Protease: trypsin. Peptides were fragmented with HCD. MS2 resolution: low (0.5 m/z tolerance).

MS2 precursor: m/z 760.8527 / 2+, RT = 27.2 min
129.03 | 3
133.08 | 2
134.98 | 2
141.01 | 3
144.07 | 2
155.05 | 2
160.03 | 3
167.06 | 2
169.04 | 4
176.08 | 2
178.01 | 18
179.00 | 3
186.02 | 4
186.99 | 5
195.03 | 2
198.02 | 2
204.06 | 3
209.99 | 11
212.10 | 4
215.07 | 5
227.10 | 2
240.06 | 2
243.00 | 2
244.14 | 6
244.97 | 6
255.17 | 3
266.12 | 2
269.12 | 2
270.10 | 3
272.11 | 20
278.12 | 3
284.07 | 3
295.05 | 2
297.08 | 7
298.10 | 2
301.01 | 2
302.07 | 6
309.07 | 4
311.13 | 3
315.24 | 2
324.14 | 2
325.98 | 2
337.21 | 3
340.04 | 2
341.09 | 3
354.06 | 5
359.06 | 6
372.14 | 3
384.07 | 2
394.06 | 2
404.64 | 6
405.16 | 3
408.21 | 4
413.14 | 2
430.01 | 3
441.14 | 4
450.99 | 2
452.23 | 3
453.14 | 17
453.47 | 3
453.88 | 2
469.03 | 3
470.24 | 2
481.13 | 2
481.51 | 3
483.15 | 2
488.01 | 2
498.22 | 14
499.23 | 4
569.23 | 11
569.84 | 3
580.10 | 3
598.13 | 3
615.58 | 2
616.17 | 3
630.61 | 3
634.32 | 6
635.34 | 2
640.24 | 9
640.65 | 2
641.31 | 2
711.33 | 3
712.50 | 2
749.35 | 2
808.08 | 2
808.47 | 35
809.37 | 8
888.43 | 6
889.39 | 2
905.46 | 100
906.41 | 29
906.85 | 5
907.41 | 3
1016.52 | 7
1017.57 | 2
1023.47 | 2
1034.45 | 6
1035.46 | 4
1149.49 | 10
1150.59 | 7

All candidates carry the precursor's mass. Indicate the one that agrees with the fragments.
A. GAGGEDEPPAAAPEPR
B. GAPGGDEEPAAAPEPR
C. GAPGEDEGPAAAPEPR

A, that is, GAGGEDEPPAAAPEPR. Ion matches (b and y): 17 for A, 11 for B and 9 for C.

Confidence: very high, 99%
Peaks accounted for: 129.03 (b2) | 186.02 (b3) | 215.07 (a4) | 255.17 (y2-NH3) | 272.11 (y2) | 354.06 (b5-H2O) | 372.14 (b5) | 453.14 (y9(2+)) | 469.03 (b6-H2O) | 498.22 (y4) | 499.23 (y4 M+1) | 569.23 (y5) | 598.13 (b7-H2O) | 616.17 (b7) | 640.24 (y6) | 711.33 (y7) | 712.50 (y7 M+1) | 808.47 (y8) | 809.37 (y8 M+1) | 888.43 (y9-NH3) | 889.39 (y9-NH3 M+1) | 905.46 (y9) | 906.41 (y9 M+1) | 1016.52 (y10-H2O) | 1017.57 (y10-H2O M+1) | 1034.45 (y10) | 1035.46 (y10 M+1) | 1149.49 (y11) | 1150.59 (y11 M+1)